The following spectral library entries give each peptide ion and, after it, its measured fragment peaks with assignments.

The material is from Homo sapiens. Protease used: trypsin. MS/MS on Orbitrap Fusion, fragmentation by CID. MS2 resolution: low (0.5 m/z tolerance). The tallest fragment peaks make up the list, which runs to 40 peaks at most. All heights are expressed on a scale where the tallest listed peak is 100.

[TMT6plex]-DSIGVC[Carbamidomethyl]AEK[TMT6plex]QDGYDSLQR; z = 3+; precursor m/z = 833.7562
[
345.22, 5 = b(1)
503.30, 30 = y(4)
547.27, 6
602.30, 6 = b(4)
702.05, 6
709.88, 6 = b(9)²⁺
719.96, 12 = y(10)²⁺
773.66, 6
780.04, 7
781.42, 5 = y(6)
784.56, 5 = y(11)²⁺
788.99, 6
795.50, 5
797.50, 6
798.91, 100
799.87, 6
801.48, 59
803.56, 11
806.88, 15
812.25, 16
814.02, 6
815.72, 17
817.58, 7
821.76, 12
823.03, 5
824.00, 5
824.65, 6
838.30, 12 = y(7)
941.38, 5
977.97, 8 = y(15)²⁺
998.94, 57 = b(14)²⁺
1034.12, 7
1061.15, 6
1078.03, 13 = y(17)²⁺
1162.94, 11 = b(17)²⁺
1163.78, 5
1171.06, 19
1171.88, 12
1172.75, 19
1219.27, 5
]
Confidence: 0.99

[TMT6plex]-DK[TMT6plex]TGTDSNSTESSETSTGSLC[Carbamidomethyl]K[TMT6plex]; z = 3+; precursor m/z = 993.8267
[
536.30, 43 = y(2)
538.88, 98 = b(6)²⁺
649.27, 22 = y(3)
733.41, 19 = b(10)²⁺
736.33, 29 = y(4)
789.01, 35 = b(11)-H2O²⁺
793.31, 93 = y(5)
797.81, 69 = b(11)²⁺
841.46, 56 = b(12)²⁺
860.49, 15 = b(4)
876.22, 16
894.45, 52 = y(6)
929.42, 28
940.14, 25
940.75, 20 = b(14)-H2O²⁺ or b(14)-NH3²⁺
949.32, 100 = b(14)²⁺
975.54, 24
981.39, 74 = y(7)
1025.53, 18
1034.56, 27 = b(16)-H2O²⁺
1043.28, 22 = b(16)²⁺
1076.21, 49
1082.30, 57 = y(8)
1083.36, 20 = y(8) M+1
1084.61, 31
1093.97, 37 = b(17)²⁺
1113.25, 17
1122.44, 21 = b(18)²⁺
1156.82, 17 = b(19)-H2O²⁺
1165.88, 41 = b(19)²⁺
1211.32, 22 = y(9)
1213.57, 32 = b(20)-H2O²⁺
1222.51, 29 = b(20)²⁺
1298.37, 23 = y(10)
1302.80, 17 = b(21)²⁺
1318.33, 37 = y(21)²⁺
1385.59, 32 = y(11)
1412.04, 26
1413.00, 16
1903.13, 20
]
Confidence: 0.99

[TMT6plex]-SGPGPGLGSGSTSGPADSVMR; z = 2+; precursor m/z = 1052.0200
[
492.22, 67 = y(4)
528.22, 13 = b(4)
682.37, 13 = b(6)
767.30, 10 = a(7)
775.27, 9 = y(7)
788.22, 9 = y(17)²⁺
795.32, 25 = b(7)
832.15, 12 = y(8)
852.50, 10 = b(8)
865.32, 14 = y(19)²⁺
893.65, 13 = y(20)²⁺
919.19, 12 = y(9)
939.29, 10 = b(9)
985.59, 13
996.24, 11 = b(10)
1019.02, 15
1020.02, 12
1020.99, 11
1024.42, 10
1027.74, 10
1029.82, 12
1033.80, 27
1042.60, 19
1043.21, 16 = prec-H2O²⁺
1107.19, 9 = y(11)
1164.21, 13 = y(12)
1251.40, 13 = y(13)
1271.36, 14 = b(13)
1308.38, 40 = y(14)
1328.43, 12 = b(14)
1575.84, 25 = y(17)
1611.87, 100 = b(17)
1612.86, 14 = b(17) M+1
1729.88, 15 = y(19)
1786.80, 16 = y(20)
1873.37, 10
1928.11, 11
1945.01, 10
1947.01, 12
1948.00, 21
]
Confidence: 0.99